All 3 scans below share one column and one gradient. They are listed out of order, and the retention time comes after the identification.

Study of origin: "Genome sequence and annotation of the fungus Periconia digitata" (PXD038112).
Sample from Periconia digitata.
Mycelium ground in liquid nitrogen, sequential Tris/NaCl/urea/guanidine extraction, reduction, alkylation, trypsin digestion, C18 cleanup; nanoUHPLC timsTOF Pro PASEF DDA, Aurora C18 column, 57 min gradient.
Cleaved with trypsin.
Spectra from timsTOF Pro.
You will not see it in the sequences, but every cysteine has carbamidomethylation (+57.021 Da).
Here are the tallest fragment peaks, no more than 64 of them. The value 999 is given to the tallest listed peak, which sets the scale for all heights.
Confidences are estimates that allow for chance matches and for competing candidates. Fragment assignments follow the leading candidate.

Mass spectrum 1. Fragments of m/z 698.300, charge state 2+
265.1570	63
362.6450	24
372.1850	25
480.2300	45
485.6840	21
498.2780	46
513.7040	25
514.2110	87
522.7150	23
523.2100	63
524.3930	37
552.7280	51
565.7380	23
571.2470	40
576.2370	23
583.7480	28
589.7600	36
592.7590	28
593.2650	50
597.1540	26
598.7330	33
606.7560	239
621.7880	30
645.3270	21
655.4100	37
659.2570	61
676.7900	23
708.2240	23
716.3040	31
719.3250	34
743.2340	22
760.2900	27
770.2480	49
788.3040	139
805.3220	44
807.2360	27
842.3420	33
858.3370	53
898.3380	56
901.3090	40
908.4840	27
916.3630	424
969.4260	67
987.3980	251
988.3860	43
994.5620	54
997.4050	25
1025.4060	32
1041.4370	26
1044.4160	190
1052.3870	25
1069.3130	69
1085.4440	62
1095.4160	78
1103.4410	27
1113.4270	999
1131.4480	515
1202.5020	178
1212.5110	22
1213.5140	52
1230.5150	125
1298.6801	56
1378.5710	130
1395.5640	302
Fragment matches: 265.1570 y2, 372.1850 b3, 485.6840 b9-NH3 2+, 513.7040 b10-H2O 2+, 522.7150 b10 2+, 606.7560 b12-H2O 2+, 659.2570 b6, 719.3250 y7-H2O, 788.3040 b7, 898.3380 b8-H2O, 916.3630 b8, 987.3980 b9, 1044.4160 b10, 1113.4270 b11-H2O, 1131.4480 b11, 1212.5110 b12-H2O, 1230.5150 b12
Possible identities: {"KQDDGDEQAGSVF": "99%"}
Eluted at 17.8 min

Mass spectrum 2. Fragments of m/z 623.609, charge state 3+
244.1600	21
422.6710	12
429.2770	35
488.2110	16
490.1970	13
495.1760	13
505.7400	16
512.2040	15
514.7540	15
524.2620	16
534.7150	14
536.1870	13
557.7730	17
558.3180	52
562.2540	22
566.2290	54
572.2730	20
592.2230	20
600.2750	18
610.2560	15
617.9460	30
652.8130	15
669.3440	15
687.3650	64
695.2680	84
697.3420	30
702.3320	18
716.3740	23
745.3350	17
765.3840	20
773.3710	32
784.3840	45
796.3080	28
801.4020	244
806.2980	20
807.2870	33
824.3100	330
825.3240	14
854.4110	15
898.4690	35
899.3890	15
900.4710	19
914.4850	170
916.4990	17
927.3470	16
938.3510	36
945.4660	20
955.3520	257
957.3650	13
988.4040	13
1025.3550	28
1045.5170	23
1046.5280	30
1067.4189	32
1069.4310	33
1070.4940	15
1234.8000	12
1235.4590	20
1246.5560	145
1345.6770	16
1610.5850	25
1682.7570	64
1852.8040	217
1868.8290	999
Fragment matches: 244.1600 y2, 429.2770 y4, 488.2110 EMLN internal, 514.7540 y9-NH3 2+, 534.7150 b10 2+, 558.3180 y5, 566.2290 b6, 617.9460 precursor-NH3 3+, 669.3440 y6-H2O, 687.3650 y6, 695.2680 b7, 773.3710 y14 2+, 784.3840 y7-NH3, 801.4020 y7, 806.2980 b8-H2O, 807.2870 b8-NH3, 824.3100 b8, 899.3890 y16 2+, 914.4850 y8, 927.3470 a9, 955.3520 b9, 1045.5170 y9, 1046.5280 y9 13C, 1682.7570 y15, 1868.8290 precursor
Possible identities: {"ADHGNAEEMLNEEGKPK": "99%"}
Eluted at 11.5 min

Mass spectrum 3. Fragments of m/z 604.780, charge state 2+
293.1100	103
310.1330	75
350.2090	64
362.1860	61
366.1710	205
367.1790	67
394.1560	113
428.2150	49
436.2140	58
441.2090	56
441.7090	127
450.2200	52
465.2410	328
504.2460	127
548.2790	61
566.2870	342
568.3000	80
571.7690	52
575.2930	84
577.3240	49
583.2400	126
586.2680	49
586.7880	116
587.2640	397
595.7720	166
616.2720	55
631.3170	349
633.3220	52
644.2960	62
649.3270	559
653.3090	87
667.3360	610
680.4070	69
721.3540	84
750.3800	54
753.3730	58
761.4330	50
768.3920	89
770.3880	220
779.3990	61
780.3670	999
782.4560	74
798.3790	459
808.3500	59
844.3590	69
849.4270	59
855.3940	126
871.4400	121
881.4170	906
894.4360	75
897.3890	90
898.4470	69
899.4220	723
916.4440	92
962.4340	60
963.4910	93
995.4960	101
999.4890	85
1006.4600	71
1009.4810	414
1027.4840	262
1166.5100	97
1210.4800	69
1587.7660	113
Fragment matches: 293.1100 y2-NH3, 310.1330 y2, 366.1710 b3, 394.1560 y3-NH3, 441.2090 b8-H2O 2+, 450.2200 b8 2+, 465.2410 b4, 548.2790 b5-H2O, 566.2870 b5, 595.7720 precursor-H2O 2+, 649.3270 b6-H2O, 667.3360 b6, 780.3670 b7-H2O, 798.3790 b7, 881.4170 b8-H2O, 899.4220 b8, 962.4340 y8-H2O, 999.4890 a9, 1009.4810 b9-H2O, 1027.4840 b9
Possible identities: {"DIHVTTMTQY": "99%"}
Eluted at 26.4 min